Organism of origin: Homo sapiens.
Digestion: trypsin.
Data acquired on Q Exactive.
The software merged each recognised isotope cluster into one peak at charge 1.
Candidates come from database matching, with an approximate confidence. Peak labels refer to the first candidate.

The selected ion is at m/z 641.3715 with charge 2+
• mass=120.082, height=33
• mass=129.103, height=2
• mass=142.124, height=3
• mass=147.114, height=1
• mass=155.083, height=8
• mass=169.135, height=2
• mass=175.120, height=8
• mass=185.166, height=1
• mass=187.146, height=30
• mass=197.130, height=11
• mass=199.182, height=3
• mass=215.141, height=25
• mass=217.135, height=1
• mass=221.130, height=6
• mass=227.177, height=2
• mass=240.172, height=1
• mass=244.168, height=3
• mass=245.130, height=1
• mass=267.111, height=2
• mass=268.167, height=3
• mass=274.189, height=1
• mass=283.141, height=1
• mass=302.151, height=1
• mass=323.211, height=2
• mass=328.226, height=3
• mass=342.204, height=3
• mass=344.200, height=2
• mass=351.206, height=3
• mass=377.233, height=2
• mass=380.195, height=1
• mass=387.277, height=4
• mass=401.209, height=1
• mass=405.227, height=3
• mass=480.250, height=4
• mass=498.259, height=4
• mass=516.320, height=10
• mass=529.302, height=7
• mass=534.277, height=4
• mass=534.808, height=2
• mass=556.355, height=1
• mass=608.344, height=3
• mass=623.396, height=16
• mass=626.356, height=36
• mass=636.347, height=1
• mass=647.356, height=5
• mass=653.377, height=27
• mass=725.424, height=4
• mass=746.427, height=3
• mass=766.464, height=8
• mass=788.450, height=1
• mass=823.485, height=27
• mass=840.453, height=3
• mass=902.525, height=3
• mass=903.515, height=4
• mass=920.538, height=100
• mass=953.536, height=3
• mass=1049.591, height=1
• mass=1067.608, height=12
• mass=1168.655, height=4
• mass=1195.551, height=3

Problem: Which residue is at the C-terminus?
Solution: R (arginine).

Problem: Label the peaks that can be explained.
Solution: 175.12 [y1] | 274.19 [y2] | 387.28 [y3] | 516.32 [y4] | 653.38 [y5] | 766.46 [y6] | 823.49 [y7] | 920.54 [y8] | 1067.61 [y9] | 1168.66 [y10] | 215.14 [b2] | 636.35 [y5-NH3] | 902.53 [y8-H2O] | 903.52 [y8-NH3] | 1049.59 [y9-H2O] | 197.13 [b2-H2O] | 344.20 [b3-H2O] | 187.15 [a2] | 155.08 [internal PG] | 217.14 [internal FP-CO] | 245.13 [internal FP] | 267.11 [internal HE] | 268.17 [internal PGL] | 302.15 [internal FPG] | 342.20 [internal ELV] | 380.20 [internal LHE] | 405.23 [internal PGLH] | 647.36 [internal PGLHEL] | 120.08 [imm(F)]

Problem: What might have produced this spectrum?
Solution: ITFPGLHELVR, near certain, 99%

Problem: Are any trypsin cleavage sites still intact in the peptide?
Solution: None were missed.